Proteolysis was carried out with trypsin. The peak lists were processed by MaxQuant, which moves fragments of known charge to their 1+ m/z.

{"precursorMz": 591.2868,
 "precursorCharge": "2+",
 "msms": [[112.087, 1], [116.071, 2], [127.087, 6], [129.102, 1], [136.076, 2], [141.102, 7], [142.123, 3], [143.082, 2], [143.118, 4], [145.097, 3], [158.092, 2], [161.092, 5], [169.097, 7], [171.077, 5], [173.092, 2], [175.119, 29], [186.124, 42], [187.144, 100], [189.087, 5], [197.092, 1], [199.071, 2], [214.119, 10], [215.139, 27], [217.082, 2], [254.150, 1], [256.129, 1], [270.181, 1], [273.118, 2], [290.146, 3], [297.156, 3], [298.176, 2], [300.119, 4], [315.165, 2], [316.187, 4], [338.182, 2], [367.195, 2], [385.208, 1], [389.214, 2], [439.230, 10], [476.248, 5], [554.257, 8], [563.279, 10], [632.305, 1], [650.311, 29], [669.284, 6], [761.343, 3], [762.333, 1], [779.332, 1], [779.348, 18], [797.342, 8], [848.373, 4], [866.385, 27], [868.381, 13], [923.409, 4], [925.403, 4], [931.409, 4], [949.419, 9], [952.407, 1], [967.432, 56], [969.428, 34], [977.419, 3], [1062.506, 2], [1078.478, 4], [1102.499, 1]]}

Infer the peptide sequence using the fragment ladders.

Converting the precursor at m/z 591.2868 (2+) to neutral mass gives 1180.559 Da.

With water plus a proton (19.018) as the starting point, the y ladder from the C-terminus reads:
y1 175.119: +156.101 = R
y2 290.146: +115.027 = D
y3 389.214: +99.068 = V
y4 476.248: +87.034 = S
y5 563.279: +87.031 = S
y6 650.311: +87.032 = S
y7 779.348: +129.037 = E
y8 866.385: +87.037 = S
y9 967.432: +101.047 = T
Gap from the last y ion to MH+: 214.13 = tentatively L/I + T, order unknown

Starting from a proton (1.007), the b series reads from the N-terminus:
b2 215.139: +214.132 = tentatively L/I + T, order unknown
b3 316.187: +101.048 = T

Together the steps give (214.132 Da)TSESSSVDR, with each open stretch written as its mass.

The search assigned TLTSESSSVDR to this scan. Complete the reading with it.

- TL: calculated 214.132, observed 214.132
Calculated mass 1180.557 Da; observed 1180.559 Da.

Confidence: 99%
Fragment assignments:
y(1) +R 175.12
y(2) +D 290.15
y(3) +V 389.21
y(4) +S 476.25
y(5) +S 563.28
y(6) +S 650.31
y(7) +E 779.35
y(8) +S 866.39
y(9) +T 967.43
b(2) +TL 215.14
b(3) +T 316.19
y(1)-NH3 158.09
y(2)-NH3 273.12
y(6)-H2O 632.31
y(7)-H2O 761.34
y(7)-NH3 762.33
y(8)-H2O 848.37
y(9)-H2O 949.42
y(10)-H2O 1062.51
b(3)-H2O 298.18
b(4)-H2O 385.21
a(2) 187.14
int. TS-CO 161.09
int. TS-H2O 171.08
int. TS 189.09
int. SE-H2O 199.07
int. SE 217.08
imm. R-NH3 112.09